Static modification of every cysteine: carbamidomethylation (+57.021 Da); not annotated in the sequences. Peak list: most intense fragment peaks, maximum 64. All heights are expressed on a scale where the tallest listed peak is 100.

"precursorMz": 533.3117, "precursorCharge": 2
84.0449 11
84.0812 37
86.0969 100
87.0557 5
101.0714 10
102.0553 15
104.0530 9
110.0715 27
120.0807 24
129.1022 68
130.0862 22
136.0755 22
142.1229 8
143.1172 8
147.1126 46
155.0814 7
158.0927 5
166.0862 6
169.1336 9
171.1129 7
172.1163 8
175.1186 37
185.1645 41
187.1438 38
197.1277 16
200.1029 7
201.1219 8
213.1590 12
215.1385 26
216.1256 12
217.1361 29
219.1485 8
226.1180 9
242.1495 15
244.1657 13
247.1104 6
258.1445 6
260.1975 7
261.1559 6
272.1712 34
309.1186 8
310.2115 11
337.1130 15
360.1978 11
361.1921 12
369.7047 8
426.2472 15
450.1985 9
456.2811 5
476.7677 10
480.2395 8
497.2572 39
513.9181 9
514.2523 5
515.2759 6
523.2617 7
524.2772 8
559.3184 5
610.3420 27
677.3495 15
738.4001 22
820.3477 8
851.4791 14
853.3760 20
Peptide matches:
  LTLQIHNAR 0.99
Modified residues: none
Elemental formula: C46H80N16O13
Monoisotopic mass: 1064.6091 Da
Share of listed intensity explained: 42%
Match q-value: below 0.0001
Protein's organism: Mus musculus
Stretches of unproven order: N7-A8
Marked peaks:
175.1186,y1
360.1978,y3
497.2572,y4
610.3420,y5
738.4001,y6
369.7047,y6²⁺
851.4791,y7
426.2472,y7²⁺
476.7677,y8²⁺
215.1385,b2
456.2811,b4
158.0927,y1-NH3
361.1921,y6-NH3²⁺
197.1277,b2-H2O
310.2115,b3-H2O
187.1438,a2
84.0449,immonium Q-NH3
86.0969,immonium L/I
87.0557,immonium N
101.0714,immonium Q
110.0715,immonium H

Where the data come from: The sample comes from Mus musculus. Digestion enzyme: trypsin. Tandem mass spectra were obtained by HCD.